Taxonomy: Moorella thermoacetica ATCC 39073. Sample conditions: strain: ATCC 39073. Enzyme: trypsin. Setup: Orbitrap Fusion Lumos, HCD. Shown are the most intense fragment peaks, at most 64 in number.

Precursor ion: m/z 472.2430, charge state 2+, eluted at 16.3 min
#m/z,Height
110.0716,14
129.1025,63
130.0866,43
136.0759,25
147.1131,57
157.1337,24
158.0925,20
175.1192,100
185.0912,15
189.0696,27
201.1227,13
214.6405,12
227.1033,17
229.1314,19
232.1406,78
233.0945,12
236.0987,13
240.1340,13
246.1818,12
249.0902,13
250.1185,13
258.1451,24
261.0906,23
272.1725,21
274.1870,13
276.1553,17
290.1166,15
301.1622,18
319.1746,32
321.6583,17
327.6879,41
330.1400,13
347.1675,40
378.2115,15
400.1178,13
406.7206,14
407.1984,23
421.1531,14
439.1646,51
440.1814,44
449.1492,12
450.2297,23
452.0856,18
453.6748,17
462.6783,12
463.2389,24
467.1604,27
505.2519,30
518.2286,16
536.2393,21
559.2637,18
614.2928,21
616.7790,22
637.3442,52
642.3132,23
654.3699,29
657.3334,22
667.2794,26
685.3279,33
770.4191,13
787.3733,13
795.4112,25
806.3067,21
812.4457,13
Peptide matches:
* MGTPERPR 95%
Modifications: none; Elemental formula: C38H66N14O12S; Matched intensity: 27%; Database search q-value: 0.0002; Observed mass: 942.471 Da; Termini: one end was not made by the enzyme; Order taken from the database: P4-R6
Annotated peaks:
| m/z | ion |
|---|---|
| 175.1192 | y(1) |
| 637.3442 | y(5)-17 |
| 327.6879 | y(5)(2+) |
| 319.1746 | y(5)-17(2+) |
| 654.3699 | y(5) |
| 189.0696 | b(2) |
| 795.4112 | y(7)-17 |
| 463.2389 | precursor-18(2+) |
| 272.1725 | y(2) |
| 158.0925 | y(1)-17 |
| 290.1166 | b(3) |
| 378.2115 | y(6)(2+) |
| 406.7206 | y(7)(2+) |
| 812.4457 | y(7) |